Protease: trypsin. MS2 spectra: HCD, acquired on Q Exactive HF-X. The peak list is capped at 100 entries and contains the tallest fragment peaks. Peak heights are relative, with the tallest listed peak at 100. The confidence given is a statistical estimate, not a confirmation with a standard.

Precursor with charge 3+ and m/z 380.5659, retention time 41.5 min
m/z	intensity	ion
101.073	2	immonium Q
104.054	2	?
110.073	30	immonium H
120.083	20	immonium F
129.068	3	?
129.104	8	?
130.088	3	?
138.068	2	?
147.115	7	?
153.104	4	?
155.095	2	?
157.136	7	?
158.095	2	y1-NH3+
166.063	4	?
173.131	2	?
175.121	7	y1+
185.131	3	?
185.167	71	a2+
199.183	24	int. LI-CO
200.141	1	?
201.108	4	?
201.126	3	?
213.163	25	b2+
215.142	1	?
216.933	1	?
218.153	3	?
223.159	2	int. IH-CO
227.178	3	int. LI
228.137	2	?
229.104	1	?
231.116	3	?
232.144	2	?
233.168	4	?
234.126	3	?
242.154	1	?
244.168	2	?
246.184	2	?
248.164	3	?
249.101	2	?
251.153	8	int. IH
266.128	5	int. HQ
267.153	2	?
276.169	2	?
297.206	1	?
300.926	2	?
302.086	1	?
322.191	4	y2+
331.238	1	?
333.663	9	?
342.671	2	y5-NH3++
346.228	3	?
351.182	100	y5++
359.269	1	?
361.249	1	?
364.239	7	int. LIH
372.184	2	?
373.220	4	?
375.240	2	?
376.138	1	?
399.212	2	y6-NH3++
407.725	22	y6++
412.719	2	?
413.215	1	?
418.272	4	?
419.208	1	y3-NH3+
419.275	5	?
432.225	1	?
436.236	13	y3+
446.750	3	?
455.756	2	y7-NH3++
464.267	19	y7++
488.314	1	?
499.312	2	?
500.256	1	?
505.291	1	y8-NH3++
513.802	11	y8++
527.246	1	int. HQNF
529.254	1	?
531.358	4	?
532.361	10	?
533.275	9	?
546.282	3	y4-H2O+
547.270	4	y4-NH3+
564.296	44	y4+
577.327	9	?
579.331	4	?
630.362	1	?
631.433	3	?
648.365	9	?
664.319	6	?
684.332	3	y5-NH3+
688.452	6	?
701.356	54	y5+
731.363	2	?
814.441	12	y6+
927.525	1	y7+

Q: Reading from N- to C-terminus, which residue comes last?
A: Arginine, written R.

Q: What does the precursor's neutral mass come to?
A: By the relation M = (m/z − 1.00728) × 3, M is 1138.676 Da.

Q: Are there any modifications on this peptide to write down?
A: The answer is no.

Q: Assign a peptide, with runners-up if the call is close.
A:
1) LVLIHQNFR (99%)
Probable second peptide in the scan: AGVLSLAK (2+, m/z 379.75): 129.068 -> b2+; 147.115 -> y1+; 218.153 -> y2+; 228.137 -> b3+; 331.238 -> y3+; 418.272 -> y4+; 531.358 -> y5+